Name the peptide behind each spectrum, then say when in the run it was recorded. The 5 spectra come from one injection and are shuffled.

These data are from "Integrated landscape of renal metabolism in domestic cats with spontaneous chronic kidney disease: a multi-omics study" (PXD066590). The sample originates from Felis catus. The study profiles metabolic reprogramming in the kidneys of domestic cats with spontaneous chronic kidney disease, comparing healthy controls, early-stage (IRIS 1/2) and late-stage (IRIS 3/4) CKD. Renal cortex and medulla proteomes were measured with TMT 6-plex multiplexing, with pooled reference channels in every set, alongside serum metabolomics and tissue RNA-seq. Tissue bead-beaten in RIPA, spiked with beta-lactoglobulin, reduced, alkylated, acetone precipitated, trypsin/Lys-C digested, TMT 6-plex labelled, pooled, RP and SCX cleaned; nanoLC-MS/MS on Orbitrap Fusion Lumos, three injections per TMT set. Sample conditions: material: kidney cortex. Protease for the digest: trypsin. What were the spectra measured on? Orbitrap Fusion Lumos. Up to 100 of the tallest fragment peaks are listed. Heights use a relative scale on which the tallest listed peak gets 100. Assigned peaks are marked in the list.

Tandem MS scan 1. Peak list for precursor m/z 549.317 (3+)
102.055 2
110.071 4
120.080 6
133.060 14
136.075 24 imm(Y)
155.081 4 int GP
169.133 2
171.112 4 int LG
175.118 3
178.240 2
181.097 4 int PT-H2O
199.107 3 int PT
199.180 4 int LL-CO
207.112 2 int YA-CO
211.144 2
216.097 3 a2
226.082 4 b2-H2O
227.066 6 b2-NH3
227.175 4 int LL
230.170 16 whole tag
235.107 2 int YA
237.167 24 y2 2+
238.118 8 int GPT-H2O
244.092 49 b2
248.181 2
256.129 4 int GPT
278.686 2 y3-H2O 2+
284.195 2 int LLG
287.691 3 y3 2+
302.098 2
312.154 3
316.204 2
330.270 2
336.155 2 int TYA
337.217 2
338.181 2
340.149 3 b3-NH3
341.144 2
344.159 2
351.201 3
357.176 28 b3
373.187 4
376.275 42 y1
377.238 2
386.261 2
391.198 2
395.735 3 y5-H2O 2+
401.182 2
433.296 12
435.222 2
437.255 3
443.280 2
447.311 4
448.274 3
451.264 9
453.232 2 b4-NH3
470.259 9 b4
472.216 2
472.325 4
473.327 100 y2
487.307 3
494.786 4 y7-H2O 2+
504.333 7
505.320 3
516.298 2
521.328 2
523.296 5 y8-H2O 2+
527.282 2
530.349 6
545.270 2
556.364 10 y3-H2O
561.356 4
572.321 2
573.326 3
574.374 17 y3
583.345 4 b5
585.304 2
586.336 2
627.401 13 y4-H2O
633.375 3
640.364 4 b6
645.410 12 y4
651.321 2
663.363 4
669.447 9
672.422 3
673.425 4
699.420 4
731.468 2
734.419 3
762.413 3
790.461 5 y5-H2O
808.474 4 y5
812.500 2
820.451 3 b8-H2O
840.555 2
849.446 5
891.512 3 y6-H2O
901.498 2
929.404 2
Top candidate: DQLLLGPTYATPK(+229.16)
Match probability: 0.99
Runners-up: -
tR = 113.1 min

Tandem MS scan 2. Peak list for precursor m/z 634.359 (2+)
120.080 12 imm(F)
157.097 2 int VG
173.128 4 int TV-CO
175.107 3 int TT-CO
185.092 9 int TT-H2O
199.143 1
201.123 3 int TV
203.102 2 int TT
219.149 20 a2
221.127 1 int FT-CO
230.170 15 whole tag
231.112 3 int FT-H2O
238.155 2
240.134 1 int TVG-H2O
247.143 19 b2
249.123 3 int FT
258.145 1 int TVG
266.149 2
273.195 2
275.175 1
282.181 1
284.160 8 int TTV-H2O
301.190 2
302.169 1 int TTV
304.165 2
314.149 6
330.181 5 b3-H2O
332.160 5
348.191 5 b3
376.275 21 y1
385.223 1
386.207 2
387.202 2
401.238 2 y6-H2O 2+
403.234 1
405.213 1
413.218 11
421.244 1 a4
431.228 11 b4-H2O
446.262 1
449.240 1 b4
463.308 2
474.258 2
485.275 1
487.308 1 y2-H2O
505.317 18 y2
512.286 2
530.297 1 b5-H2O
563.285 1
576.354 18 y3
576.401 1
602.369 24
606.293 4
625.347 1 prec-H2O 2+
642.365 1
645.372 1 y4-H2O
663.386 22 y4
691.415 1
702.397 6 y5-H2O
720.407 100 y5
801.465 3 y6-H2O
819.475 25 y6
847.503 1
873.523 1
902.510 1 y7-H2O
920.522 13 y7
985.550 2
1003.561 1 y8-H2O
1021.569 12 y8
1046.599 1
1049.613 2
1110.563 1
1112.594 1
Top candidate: VFTTVGSAEK(+229.16)
Match probability: 0.99
Runners-up: -
tR = 32.0 min

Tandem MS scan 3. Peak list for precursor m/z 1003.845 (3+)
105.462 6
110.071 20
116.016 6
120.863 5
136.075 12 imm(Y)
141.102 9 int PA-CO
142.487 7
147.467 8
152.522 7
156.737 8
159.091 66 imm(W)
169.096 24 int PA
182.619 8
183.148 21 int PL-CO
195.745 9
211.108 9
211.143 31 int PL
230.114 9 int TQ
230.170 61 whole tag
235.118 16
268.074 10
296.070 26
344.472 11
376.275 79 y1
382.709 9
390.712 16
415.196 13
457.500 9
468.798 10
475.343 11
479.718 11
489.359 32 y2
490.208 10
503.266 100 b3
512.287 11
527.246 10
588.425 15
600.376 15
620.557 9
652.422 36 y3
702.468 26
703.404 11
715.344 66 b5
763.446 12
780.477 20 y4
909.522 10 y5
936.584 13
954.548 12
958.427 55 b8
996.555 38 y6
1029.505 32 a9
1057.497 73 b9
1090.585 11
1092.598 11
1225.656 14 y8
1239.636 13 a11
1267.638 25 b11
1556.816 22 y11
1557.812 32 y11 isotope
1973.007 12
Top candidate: (+229.16)-TGDPN(+0.98)GEGVPLWPAYTQSEQYLK(+229.16)
Match probability: 0.98
Runners-up: -
tR = 147.9 min

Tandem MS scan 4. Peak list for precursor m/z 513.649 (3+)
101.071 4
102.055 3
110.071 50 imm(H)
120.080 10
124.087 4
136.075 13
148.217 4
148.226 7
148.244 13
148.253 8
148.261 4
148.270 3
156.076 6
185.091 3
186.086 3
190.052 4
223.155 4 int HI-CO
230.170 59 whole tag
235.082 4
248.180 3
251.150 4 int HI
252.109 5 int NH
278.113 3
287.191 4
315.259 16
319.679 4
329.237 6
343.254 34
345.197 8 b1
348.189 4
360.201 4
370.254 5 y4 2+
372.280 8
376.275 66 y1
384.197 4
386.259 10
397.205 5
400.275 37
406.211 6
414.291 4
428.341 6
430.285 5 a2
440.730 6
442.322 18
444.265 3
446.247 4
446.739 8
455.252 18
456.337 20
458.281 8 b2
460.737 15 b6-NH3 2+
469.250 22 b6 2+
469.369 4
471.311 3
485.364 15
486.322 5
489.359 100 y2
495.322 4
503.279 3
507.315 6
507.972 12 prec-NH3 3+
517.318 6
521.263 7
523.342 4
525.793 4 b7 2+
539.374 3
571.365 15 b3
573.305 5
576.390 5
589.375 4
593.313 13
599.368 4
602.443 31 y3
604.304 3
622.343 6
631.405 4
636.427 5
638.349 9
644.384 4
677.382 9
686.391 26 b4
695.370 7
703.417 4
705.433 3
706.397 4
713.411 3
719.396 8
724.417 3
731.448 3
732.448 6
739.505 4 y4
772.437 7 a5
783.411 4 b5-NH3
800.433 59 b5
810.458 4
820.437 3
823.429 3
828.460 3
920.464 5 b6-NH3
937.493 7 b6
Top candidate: (+229.16)-DLLN(+0.98)NHILK(+229.16)
Match probability: 0.98
Runners-up: -
tR = 94.2 min

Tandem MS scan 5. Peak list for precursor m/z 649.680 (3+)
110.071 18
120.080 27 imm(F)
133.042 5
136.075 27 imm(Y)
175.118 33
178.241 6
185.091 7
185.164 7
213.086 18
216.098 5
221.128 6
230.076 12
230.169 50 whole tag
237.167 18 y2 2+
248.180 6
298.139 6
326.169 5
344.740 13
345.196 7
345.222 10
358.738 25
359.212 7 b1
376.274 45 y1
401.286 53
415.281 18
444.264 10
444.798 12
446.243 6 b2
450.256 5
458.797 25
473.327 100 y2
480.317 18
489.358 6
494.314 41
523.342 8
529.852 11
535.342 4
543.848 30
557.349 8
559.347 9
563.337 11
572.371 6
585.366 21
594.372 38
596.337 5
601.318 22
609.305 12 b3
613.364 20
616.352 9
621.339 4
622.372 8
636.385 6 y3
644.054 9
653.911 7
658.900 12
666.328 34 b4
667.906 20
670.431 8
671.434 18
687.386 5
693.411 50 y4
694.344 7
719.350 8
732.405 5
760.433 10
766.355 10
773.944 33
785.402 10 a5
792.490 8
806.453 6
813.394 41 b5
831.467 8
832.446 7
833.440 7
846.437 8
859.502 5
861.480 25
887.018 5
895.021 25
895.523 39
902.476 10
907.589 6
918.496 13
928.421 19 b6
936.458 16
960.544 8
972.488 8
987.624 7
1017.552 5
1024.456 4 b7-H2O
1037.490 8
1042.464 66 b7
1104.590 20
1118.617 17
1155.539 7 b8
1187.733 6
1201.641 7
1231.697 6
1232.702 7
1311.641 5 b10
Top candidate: (+229.16)-ESYGFN(+0.98)NIVGYPK(+229.16)
Match probability: 0.90
Runners-up: (+229.16)-ESYGFNN(+0.98)IVGYPK(+229.16) (0.05)
The doubt is over which residue is modified.
tR = 123.2 min